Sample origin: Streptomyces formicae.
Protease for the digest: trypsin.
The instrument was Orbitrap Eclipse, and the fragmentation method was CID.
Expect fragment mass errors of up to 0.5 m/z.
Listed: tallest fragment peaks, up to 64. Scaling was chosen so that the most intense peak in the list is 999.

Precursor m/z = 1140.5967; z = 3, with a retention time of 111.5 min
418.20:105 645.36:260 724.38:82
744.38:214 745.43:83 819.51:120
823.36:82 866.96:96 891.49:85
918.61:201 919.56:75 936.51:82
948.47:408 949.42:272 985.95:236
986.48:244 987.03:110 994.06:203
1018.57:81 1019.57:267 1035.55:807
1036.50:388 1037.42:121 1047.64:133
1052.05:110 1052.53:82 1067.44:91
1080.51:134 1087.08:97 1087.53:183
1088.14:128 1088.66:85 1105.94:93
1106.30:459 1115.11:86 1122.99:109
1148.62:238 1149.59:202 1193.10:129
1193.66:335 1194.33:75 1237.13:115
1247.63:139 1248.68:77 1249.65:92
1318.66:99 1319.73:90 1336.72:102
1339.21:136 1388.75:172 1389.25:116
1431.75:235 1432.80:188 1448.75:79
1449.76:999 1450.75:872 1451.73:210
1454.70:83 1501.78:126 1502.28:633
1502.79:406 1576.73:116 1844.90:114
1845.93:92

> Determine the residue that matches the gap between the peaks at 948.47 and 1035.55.
The gap equals 87.08 and corresponds to serine (S), which has a residue mass of 87.03.

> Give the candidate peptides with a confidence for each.
(+304.21)-AWASVVESDSLPNAIQEAVISGFVQVDQR
ID confidence: 0.99
Next best: none

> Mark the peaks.
y3 = 418.20; y5 = 645.36; y6 = 744.38; y7 = 891.49; y8 = 948.47; y9 = 1035.55; y10 = 1148.62; y11 = 1247.63; y13^2+ = 724.38; y18^2+ = 986.48; b5 = 819.51; b6 = 918.61; b7 = 1047.64; b9 = 1249.65; b10 = 1336.72; b11 = 1449.76; b15 = 1844.90; b18^2+ = 1087.53; b20^2+ = 1193.10; b21^2+ = 1237.13; b26^2+ = 1502.28; y9-17 = 1018.57; b11-18 = 1431.75; a7 = 1019.57; y12 or b10-18 = 1318.66; y6 isotope = 745.43; b6 isotope = 919.56; y8 isotope = 949.42; y9 isotope = 1036.50; y10 isotope = 1149.59; y11 isotope = 1248.68; b11-18 isotope = 1432.80; b11 isotope = 1450.75; b15 isotope = 1845.93

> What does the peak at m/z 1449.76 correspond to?
m/z 1449.76 is assigned as b11, that is, the first 11 residues (AWASVVESDSL), charge 1+.

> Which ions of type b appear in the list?
b5, b6, b7, b9, b10, b11, b15, b18, b20, b21 and b26.